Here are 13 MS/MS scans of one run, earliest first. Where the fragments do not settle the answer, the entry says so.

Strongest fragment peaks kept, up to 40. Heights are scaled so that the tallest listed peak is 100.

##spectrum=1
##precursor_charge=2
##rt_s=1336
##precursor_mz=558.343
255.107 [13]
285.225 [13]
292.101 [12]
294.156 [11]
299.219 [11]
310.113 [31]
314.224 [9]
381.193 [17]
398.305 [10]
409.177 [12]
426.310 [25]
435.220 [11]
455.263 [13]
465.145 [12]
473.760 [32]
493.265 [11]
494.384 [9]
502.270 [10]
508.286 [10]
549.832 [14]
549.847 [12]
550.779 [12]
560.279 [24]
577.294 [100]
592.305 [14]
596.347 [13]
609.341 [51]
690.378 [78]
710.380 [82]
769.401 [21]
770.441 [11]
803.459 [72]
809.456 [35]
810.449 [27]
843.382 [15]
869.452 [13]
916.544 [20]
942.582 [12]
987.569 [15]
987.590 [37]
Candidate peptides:
* KALILGTGGASK (0.90)
Calculated monoisotopic mass: 1114.6710 Da; Share of listed intensity explained: 39%; Cleavages seen: 5 of 11; Neutral mass: 1114.671 Da; Residues whose order the peaks leave open: G6-K12
Labelled peaks: 577.29 is y7, 690.38 is y8, 803.46 is y9, 916.54 is y10, 987.59 is y11, 426.31 is b4, 502.27 is y6-H2O, 285.23 is a3, 549.83 is precursor-NH3++

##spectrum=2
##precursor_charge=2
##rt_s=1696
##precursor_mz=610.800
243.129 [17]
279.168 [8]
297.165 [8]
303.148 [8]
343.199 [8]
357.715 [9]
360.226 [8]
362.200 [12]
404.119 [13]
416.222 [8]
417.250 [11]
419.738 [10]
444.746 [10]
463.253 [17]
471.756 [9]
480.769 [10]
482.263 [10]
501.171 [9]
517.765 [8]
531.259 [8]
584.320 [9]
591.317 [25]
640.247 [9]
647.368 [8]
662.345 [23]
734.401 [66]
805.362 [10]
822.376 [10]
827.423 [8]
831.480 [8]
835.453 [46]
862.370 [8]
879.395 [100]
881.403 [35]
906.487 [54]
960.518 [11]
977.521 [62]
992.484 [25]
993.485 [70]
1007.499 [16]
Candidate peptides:
* DLIGC[Carbamidomethyl]AQTGTGK (0.99)
Calculated monoisotopic mass: 1219.5867 Da; Share of listed intensity explained: 29%; Cleavages seen: 7 of 11; Neutral mass: 1219.585 Da; Residues whose order the peaks leave open: D1-L2, G9-K12
Labelled peaks: 362.20 is y4, 463.25 is y5, 591.32 is y6, 662.35 is y7, 822.38 is y8, 879.40 is y9, 992.48 is y10, 805.36 is y8-NH3, 862.37 is y9-NH3

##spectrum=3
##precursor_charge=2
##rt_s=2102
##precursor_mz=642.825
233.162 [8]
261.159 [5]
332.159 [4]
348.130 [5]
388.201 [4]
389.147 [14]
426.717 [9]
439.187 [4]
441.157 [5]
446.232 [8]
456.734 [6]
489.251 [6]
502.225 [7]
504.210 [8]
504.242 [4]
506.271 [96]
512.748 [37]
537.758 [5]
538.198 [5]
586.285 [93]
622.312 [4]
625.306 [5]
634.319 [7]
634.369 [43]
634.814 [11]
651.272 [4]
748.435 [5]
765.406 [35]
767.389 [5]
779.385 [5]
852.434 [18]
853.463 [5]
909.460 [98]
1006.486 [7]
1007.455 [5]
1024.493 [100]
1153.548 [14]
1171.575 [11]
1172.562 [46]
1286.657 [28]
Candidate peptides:
* IFDGSMKPYAR (0.99)
Calculated monoisotopic mass: 1283.6332 Da; Share of listed intensity explained: 80%; Cleavages seen: 7 of 10; Neutral mass: 1283.635 Da; Residues whose order the peaks leave open: P8-R11
Labelled peaks: 506.27 is y4, 634.37 is y5, 765.41 is y6, 852.43 is y7, 426.72 is y7++, 909.46 is y8, 1024.49 is y9, 512.75 is y9++, 1171.58 is y10, 586.29 is y10++, 261.16 is b2, 651.27 is b6, 779.39 is b7, 489.25 is y4-NH3, 446.23 is y8-H2O++, 1006.49 is y9-H2O, 1007.46 is y9-NH3, 504.24 is y9-NH3++, 1153.55 is y10-H2O, 502.23 is b5-H2O, 233.16 is a2, 634.32 is precursor-NH3++, 332.16 is internal PYA, 634.81 is precursor-NH3++ iso1

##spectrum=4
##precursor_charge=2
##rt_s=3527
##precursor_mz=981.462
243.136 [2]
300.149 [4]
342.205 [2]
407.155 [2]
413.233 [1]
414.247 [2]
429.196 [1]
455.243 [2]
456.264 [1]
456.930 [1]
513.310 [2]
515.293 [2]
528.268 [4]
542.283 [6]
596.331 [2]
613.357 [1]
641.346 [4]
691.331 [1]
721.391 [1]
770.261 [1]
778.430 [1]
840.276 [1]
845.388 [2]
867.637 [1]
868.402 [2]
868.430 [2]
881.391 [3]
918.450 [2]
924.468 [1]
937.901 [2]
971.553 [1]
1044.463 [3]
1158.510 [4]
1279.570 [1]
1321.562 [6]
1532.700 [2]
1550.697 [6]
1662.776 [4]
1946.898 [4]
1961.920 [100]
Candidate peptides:
* DLALEVYNYC[Carbamidomethyl]SEETKK (0.90)
Calculated monoisotopic mass: 1960.9088 Da; Share of listed intensity explained: 19%; Cleavages seen: 7 of 15; Neutral mass: 1960.909 Da; Residues whose order the peaks leave open: D1-A3, C10-K16
Labelled peaks: 881.39 is y7, 1044.46 is y8, 1158.51 is y9, 1321.56 is y10, 1662.78 is y13, 300.15 is b3, 413.23 is b4, 542.28 is b5, 641.35 is b6, 918.45 is b8

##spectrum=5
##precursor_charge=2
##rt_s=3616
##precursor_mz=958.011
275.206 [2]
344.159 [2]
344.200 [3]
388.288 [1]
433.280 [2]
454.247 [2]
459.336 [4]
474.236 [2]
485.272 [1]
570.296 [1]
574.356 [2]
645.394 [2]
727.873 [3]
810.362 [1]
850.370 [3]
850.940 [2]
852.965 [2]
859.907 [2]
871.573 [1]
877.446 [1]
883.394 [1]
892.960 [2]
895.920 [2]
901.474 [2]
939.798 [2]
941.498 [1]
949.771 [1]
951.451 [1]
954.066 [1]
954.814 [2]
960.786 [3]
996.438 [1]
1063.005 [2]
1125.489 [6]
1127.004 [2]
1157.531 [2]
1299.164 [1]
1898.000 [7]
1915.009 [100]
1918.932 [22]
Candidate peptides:
* ITFVC[Carbamidomethyl]NDGHLIADAIKK (0.90)
Calculated monoisotopic mass: 1914.0033 Da; Share of listed intensity explained: 65%; Cleavages seen: 11 of 16; Neutral mass: 1914.007 Da; Residues whose order the peaks leave open: F3-V4, C5-D7, G8-H9
Labelled peaks: 275.21 is y2, 388.29 is y3, 459.34 is y4, 574.36 is y5, 645.39 is y6, 871.57 is y8, 727.87 is y13++, 850.94 is y15++, 901.47 is y16++, 850.37 is b7, 1157.53 is b10, 892.96 is y16-NH3++, 344.20 is b3-H2O, 1915.01 is precursor

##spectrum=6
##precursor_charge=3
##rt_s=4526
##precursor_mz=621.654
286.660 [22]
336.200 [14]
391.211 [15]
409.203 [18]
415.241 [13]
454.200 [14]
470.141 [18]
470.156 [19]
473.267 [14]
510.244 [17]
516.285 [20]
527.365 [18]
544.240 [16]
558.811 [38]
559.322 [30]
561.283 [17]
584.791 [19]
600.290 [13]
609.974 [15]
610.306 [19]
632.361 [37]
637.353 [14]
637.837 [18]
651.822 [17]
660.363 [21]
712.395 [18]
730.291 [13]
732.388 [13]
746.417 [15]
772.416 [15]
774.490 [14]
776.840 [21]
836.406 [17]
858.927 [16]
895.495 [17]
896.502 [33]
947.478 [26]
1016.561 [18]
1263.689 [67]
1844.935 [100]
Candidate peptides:
* QEDNLFGSLKADLDLGK (0.90)
Calculated monoisotopic mass: 1861.9422 Da; Share of listed intensity explained: 24%; Cleavages seen: 4 of 16; Neutral mass: 1861.940 Da; Residues whose order the peaks leave open: Q1-L5, G7-A11, D12-G16
Labelled peaks: 660.36 is y6, 558.81 is y11++, 1263.69 is y12, 632.36 is y12++, 858.93 is b16++, 470.16 is b4-NH3, 730.29 is b6-NH3

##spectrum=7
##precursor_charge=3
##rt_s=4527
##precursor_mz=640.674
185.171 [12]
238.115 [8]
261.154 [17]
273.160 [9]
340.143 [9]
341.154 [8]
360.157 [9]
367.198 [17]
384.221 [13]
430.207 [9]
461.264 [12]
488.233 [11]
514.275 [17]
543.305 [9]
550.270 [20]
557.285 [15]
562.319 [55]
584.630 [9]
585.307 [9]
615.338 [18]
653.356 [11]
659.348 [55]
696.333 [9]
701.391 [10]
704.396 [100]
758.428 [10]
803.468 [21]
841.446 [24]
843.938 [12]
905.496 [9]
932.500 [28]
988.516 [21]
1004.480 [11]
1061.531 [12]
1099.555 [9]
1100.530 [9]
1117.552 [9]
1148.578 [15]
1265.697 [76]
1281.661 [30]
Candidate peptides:
* QAALFAGLSEEVAATTVNK (0.99)
Calculated monoisotopic mass: 1919.0000 Da; Share of listed intensity explained: 60%; Cleavages seen: 10 of 18; Neutral mass: 1919.000 Da; Residues whose order the peaks leave open: Q1-L4, F5-G7, T16-V17, N18-K19
Labelled peaks: 261.15 is y2, 461.26 is y4, 562.32 is y5, 704.40 is y7, 803.47 is y8, 932.50 is y9, 1061.53 is y10, 1148.58 is y11, 384.22 is b4, 659.35 is b7, 988.52 is b10, 1117.55 is b11, 615.34 is y6-H2O, 367.20 is b4-NH3, 514.28 is b5-NH3, 585.31 is b6-NH3, 841.45 is b9-H2O, 1099.56 is b11-H2O, 1100.53 is b11-NH3

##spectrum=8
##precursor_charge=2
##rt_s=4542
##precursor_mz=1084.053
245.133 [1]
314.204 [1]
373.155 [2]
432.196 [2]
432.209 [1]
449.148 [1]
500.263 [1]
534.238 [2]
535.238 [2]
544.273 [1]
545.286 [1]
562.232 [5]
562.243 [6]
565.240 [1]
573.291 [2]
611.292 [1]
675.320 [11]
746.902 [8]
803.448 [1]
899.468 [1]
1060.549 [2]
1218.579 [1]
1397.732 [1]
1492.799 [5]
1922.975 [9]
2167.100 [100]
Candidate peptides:
* MIMGEIPVSYEEASELLKK (0.60)
* none of these (0.40)
Neutral mass: 2166.091 Da
Labelled peaks: 1492.80 is y13, 746.90 is y13++, 803.45 is y14++, 1922.98 is y17, 245.13 is b2, 562.23 is b5, 675.32 is b6, 2167.10 is precursor

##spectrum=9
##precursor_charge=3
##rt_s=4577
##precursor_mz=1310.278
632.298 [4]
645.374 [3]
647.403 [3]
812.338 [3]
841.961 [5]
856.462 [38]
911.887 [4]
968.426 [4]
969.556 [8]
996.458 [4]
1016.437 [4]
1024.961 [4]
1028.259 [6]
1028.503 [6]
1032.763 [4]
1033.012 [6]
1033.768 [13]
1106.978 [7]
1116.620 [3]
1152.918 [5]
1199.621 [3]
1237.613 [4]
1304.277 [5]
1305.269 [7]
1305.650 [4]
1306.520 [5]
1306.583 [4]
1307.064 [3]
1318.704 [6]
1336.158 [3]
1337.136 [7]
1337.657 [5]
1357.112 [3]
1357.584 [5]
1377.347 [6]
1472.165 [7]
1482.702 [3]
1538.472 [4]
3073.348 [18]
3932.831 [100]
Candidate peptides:
* SMTGGSVGHAMNQNYDGLNIYGDEVTTFIPNVGQVSR (0.60)
* none of these (0.40)
Neutral mass: 3927.812 Da
Labelled peaks: 645.37 is y6, 856.46 is y8, 969.56 is y9, 1116.62 is y10, 1318.70 is y12, 1336.16 is y24++, 1016.44 is b11, 3073.35 is b29, 1304.28 is precursor-H2O+++

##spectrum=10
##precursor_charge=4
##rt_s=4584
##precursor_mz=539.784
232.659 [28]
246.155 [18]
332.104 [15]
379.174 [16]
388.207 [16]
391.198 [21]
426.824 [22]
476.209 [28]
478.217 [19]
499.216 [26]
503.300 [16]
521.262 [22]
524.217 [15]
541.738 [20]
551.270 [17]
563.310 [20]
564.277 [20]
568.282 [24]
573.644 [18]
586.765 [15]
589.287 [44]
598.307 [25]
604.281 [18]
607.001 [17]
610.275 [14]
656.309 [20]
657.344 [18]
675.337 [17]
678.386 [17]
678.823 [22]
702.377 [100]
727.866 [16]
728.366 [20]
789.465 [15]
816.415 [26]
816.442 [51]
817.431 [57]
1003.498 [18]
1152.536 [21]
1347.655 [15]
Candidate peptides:
* KHNFAIVDEVDSVLIDDAR (0.90)
Calculated monoisotopic mass: 2155.0909 Da; Share of listed intensity explained: 28%; Cleavages seen: 6 of 18; Neutral mass: 2155.107 Da; Residues whose order the peaks leave open: K1-A5, I6-V10, D11-V13, A18-R19
Labelled peaks: 246.16 is y2, 476.21 is y4, 589.29 is y5, 702.38 is y6, 1003.50 is y9, 598.31 is b5, 727.87 is b13++, 728.37 is b13++ iso1

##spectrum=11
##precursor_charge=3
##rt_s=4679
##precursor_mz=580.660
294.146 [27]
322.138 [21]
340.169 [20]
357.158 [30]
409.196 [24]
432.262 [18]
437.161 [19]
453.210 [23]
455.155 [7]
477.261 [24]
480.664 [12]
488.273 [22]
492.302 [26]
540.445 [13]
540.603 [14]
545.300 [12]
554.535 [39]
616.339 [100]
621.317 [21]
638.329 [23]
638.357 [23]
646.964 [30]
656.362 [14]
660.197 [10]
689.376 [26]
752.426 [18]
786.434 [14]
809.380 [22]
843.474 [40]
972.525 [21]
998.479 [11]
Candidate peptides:
* QIVDSILQNIANGNLK (0.90)
Calculated monoisotopic mass: 1738.9577 Da; Share of listed intensity explained: 29%; Cleavages seen: 4 of 15; Neutral mass: 1738.958 Da; Residues whose order the peaks leave open: Q1-I6, L7-Q8, N9-I10, N12-K16
Labelled peaks: 545.30 is y5, 616.34 is y6, 843.47 is y8, 656.36 is b6, 638.36 is b6-H2O, 752.43 is b7-NH3

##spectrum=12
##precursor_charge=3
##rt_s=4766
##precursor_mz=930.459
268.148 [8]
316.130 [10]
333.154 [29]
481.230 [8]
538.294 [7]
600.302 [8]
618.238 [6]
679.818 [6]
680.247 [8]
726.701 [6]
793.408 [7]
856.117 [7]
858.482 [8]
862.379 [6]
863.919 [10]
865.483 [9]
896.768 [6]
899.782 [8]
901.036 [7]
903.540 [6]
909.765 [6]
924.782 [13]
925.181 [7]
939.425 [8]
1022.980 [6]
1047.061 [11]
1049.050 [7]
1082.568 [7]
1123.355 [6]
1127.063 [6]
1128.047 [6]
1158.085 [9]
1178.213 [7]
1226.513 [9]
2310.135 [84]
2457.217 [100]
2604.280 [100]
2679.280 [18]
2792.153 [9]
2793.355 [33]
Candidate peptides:
* NAFFGC[Carbamidomethyl]SFENLLDNKEPFVISNVK (0.90)
Calculated monoisotopic mass: 2788.3531 Da; Share of listed intensity explained: 60%; Cleavages seen: 7 of 23; Neutral mass: 2788.355 Da; Residues whose order the peaks leave open: N1-A2, S7-E9, N10-E16, P17-K24
Labelled peaks: 903.54 is y8, 865.48 is y15++, 1047.06 is y18++, 1127.06 is y19++, 2310.14 is y20, 2457.22 is y21, 2604.28 is y22, 333.15 is b3, 316.13 is b3-NH3, 680.25 is b6-NH3, 924.78 is precursor-NH3+++

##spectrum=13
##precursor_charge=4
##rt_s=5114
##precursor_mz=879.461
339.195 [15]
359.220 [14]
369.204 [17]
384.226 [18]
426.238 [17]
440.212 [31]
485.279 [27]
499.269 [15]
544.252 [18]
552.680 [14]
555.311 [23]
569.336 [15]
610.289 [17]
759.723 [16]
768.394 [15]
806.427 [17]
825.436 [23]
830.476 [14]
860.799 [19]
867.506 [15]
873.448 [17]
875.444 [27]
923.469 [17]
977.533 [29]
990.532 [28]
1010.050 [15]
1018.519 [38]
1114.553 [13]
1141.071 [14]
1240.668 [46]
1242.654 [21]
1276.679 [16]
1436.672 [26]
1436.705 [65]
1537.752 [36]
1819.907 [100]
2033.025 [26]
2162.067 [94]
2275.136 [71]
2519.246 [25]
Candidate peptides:
* ELKPVQDSVLMIENVGNLVC[Carbamidomethyl]PAMFDLGELKR (0.90)
Calculated monoisotopic mass: 3513.8034 Da; Share of listed intensity explained: 55%; Cleavages seen: 12 of 30; Neutral mass: 3513.815 Da; Residues whose order the peaks leave open: E1-S8, N14-V15, G16-L18, P21-M23, D25-R31
Labelled peaks: 830.48 is y7, 977.53 is y8, 1276.68 is y11, 1436.71 is y12, 768.39 is y13++, 1819.91 is y16, 2033.03 is y18, 2162.07 is y19, 2275.14 is y20, 2519.25 is y22, 873.45 is y23+++, 555.31 is b10++, 1240.67 is b11, 990.53 is b18++, 440.21 is internal PVQD

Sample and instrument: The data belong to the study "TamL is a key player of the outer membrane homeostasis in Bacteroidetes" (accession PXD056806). The biological source of the sample is Flavobacterium johnsoniae. Conditions of this sample: medium: CYE medium. Enzymatic digestion was performed using trypsin. Spectra from timsTOF Pro.